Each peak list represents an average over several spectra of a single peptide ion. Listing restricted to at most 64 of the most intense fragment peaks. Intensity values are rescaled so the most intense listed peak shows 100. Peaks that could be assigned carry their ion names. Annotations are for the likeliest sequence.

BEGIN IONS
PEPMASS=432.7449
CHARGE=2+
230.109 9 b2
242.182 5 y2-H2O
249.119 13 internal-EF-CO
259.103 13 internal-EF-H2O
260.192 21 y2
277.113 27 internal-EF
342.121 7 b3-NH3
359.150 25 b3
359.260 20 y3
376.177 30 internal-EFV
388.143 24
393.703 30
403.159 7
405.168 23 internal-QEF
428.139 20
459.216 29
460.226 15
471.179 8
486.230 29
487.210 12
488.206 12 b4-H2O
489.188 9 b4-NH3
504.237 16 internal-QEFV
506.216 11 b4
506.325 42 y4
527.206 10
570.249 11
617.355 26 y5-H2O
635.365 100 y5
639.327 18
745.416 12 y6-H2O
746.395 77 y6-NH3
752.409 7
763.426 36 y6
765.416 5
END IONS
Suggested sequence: TQEFVIK (prob. 99%)
Elemental formula: C40H65N9O12

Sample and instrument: The sample is from Zea mays. Method used for fragmentation: CID.